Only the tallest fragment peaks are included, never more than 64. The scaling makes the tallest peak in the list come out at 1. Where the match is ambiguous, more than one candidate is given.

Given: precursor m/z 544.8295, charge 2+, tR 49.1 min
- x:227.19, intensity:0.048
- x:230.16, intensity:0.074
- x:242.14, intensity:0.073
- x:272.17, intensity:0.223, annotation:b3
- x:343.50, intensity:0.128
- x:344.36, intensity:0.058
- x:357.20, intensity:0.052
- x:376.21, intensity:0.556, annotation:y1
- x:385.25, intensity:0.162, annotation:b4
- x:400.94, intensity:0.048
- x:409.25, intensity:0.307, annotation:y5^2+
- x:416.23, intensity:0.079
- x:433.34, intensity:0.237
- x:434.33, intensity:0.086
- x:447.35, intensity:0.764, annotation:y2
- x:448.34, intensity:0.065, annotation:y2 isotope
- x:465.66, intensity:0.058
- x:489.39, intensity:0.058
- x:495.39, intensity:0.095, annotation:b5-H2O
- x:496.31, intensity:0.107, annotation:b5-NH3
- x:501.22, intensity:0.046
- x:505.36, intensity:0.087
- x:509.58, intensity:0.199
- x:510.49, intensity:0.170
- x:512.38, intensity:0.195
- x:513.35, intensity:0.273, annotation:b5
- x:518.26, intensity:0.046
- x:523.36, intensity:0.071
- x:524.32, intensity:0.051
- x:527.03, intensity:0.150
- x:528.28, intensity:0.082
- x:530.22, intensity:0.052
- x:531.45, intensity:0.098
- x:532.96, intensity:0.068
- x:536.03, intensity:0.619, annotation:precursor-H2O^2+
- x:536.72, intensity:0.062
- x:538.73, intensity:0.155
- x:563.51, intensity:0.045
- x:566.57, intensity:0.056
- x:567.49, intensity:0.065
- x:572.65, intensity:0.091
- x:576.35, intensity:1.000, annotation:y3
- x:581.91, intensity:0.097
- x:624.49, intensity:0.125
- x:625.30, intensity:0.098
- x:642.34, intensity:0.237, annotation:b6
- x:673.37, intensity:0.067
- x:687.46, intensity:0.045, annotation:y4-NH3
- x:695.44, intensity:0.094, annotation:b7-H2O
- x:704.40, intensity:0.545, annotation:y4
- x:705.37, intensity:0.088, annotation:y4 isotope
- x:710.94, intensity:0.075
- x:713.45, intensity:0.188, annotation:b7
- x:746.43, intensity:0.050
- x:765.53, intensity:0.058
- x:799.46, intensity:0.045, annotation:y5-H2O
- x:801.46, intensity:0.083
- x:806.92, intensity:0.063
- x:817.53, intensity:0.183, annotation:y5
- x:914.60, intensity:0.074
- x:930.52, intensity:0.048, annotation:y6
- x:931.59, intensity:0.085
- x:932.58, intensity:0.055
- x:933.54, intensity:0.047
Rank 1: TGILQEAK(tmt)
Certainty: very strong
Could also be: none close
Theoretical neutral mass: 1087.6440 Da | Error: +0.4 ppm | Share of listed intensity explained: 60% | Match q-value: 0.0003 | Protein: Synaptopodin-2 (SYNPO2, Q9UMS6) | Protein positions: 681-688 | Protein's organism: Homo sapiens | Precursor neutral mass: 1087.644 Da | Residues the ladder does not order: T1-G2

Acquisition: This sample is of Homo sapiens origin. Experimental condition: strain: SH-SY5Y; material: cell lysate; extract: streptavidin enrichment of probe-labelled proteins. Proteolysis: trypsin. Instrument: Orbitrap Fusion Lumos; fragmentation: CID. Fragment masses are of low resolution, good to about 0.5 m/z.